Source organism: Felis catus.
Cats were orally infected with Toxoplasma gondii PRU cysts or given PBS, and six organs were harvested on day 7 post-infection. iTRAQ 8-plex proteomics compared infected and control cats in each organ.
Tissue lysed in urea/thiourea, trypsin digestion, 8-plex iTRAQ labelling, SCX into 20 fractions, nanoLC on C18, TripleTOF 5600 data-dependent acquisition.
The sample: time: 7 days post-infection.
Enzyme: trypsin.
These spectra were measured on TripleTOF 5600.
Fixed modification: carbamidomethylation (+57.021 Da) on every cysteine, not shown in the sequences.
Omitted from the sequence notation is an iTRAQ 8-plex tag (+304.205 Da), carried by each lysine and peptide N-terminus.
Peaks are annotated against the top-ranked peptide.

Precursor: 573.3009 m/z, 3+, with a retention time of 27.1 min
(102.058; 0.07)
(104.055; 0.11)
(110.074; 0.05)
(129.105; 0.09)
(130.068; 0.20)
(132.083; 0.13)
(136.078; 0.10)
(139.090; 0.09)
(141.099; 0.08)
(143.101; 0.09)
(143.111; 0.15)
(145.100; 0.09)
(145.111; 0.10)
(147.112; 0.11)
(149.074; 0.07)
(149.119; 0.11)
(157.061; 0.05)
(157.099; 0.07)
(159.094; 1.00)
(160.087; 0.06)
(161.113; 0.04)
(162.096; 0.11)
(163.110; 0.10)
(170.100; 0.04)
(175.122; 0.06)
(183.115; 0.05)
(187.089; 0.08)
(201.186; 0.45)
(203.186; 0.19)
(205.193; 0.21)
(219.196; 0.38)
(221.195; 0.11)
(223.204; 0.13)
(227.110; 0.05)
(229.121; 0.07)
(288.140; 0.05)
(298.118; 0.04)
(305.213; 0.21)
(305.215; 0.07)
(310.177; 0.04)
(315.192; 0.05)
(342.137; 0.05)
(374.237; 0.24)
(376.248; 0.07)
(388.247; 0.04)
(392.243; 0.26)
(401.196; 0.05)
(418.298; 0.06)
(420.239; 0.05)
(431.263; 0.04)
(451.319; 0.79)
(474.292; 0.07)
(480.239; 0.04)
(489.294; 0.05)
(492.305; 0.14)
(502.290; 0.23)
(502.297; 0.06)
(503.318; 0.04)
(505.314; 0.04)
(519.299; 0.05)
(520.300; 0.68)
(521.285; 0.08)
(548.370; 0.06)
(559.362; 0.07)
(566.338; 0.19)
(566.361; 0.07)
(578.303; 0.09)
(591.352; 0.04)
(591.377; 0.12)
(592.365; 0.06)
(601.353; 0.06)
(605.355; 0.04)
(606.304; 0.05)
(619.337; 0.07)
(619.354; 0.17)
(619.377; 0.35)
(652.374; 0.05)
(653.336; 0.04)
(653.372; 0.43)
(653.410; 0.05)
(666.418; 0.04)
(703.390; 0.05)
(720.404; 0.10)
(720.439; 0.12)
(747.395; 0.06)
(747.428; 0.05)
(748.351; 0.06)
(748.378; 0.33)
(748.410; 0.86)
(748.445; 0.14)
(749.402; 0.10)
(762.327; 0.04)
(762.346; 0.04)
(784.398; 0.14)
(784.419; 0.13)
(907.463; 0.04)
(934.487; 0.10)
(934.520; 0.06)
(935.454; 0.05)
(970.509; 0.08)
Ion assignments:
y1 +K: 451.319
y2 +D: 566.338
y3 +S: 653.372
y4 +M: 784.419
y5 +W: 970.509
b1 +S: 392.243
b2 +Q: 520.300
b3 +V: 619.377
b4 +E: 748.410
b5 +W: 934.487
b2-H2O: 502.290
b3-H2O: 601.353
a2: 492.305
a3: 591.377
imm M: 104.055
imm W: 159.094
cleaved tag: 305.213
Ranking:
* SQVEWMSDK (99%)
Modifications: only the fixed ones | Calculated mass: 1716.8966 Da | Protein: Cleavage and polyadenylation specificity factor subunit 2 (CPSF2, A0ABI7XXX1) | Protein positions: 282-290 | Protein's organism: Felis catus